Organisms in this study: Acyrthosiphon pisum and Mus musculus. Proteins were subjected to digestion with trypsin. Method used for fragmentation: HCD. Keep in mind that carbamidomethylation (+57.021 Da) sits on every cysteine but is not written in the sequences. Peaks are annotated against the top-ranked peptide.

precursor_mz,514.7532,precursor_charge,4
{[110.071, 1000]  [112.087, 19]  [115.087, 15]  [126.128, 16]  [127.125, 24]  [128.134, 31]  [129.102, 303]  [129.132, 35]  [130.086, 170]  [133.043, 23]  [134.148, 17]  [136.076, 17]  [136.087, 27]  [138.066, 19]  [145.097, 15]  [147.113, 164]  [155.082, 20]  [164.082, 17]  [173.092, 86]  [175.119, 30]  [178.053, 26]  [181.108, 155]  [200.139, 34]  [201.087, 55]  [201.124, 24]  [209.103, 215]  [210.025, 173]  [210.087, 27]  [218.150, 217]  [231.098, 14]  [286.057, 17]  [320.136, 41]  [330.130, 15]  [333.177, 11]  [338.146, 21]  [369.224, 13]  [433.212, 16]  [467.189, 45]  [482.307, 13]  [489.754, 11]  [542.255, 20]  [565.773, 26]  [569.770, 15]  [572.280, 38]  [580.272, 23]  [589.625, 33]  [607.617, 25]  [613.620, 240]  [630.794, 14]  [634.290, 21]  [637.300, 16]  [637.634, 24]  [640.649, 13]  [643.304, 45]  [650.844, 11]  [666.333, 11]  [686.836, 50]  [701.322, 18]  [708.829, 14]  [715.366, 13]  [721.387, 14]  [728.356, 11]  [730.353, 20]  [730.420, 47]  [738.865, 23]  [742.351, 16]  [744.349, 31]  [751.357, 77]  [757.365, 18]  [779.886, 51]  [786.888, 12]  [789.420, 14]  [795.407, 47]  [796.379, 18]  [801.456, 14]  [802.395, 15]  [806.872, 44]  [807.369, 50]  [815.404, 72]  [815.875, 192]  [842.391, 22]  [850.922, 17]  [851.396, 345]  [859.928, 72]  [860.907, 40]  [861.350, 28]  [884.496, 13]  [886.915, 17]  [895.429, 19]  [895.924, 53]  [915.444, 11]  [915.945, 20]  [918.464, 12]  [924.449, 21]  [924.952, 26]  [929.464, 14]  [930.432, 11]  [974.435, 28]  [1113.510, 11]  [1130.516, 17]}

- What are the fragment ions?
  y1+ 147.11, y2+ 218.15, y3+ 333.18, y7+ 789.42, y8+ 918.46, y12++ 738.87, y13++ 795.41, y14++ 859.93, y15++ 924.45, b2+ 209.10, b3+ 338.15, b4+ 467.19, b5+ 580.27, b7++ 433.21, b8++ 489.75, b9++ 569.77, b10++ 634.29, b13+++ 542.26, b15+++ 613.62, b16+++ 637.30, y1-H2O+ 129.10, y1-NH3+ 130.09, y2-H2O+ 200.14, y2-NH3+ 201.12, y12-NH3++ 730.35, y13-NH3++ 786.89, y14-H2O++ 850.92, y15-H2O++ 915.44, y15-NH3++ 915.95, b3-H2O+ 320.14, a2+ 181.11, internal AE-CO 173.09, internal AE 201.09, internal AEE 330.13, immonium H 110.07, immonium R-NH3 112.09, immonium C(cam) 133.04, b16+++ isotope 637.63, y15++ isotope 924.95

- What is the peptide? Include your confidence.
  HAEELERLCESNRVDAK
How sure: 0.99

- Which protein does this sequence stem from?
  Signal recognition particle subunit SRP68 (Srp68, Q8BMA6, Mus musculus), residues 164 to 180.